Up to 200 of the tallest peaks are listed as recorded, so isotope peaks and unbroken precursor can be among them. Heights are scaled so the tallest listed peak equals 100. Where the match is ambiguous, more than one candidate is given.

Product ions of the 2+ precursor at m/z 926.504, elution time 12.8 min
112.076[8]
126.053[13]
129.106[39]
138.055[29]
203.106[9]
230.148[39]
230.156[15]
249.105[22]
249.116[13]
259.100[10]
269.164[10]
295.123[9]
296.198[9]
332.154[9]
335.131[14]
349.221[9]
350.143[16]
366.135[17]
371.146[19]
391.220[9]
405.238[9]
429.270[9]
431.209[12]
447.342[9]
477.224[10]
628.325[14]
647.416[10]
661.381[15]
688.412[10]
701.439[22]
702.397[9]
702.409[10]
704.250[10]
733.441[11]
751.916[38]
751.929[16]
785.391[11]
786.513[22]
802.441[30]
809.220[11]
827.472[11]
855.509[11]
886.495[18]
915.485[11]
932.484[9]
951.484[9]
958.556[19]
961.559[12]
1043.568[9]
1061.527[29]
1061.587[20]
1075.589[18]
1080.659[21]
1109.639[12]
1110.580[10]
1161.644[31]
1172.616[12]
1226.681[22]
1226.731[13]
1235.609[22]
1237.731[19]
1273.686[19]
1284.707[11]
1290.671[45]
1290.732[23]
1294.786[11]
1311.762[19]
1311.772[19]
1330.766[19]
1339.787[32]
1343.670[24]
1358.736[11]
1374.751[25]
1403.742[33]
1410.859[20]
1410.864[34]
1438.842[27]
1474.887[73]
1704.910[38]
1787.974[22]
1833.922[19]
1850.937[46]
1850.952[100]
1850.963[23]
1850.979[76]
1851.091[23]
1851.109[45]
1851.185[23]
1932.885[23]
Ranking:
  TKTTIRLM(+15.99)NSQLVTTE	99%
PTMs: oxidation on M8; Theoretical neutral mass: 1850.9772 Da; Bonds covered: 9 of 15; Protein: Beta-galactoside alpha-2,6-sialyltransferase 1 (ST6GAL1, P15907); Order taken from the database: T1-K2, T3-R6, L7-M8, S10-Q11
Fragment matches: b2 at 230.148, y2 at 249.105, y4-H2O at 431.209, b6 at 701.439, b12^2 at 702.397, b13^2 at 751.916, b14^2 at 802.441, b8 at 961.559, b9 at 1075.589, b11-CH4SO at 1226.681, b11 at 1290.671, b12 at 1403.742, b15 at 1704.910

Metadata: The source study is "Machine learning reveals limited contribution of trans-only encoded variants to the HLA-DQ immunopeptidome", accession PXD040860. Sample from Homo sapiens. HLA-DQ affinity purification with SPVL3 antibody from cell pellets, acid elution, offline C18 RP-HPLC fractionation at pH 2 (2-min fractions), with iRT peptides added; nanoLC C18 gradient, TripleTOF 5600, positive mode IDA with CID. Sample details: run type: fraction series; strain: IHW09084; material: HLA-homozygous B lymphoblastoid cells; medium: RPMI with 15% fetal bovine serum and sodium pyruvate; extract: HLA-DQ-bound peptides (SPVL3 antibody affinity eluate); fraction: RP-HPLC fraction 20. Prep note: protease digestion skipped. The peptides were measured on TripleTOF 5600.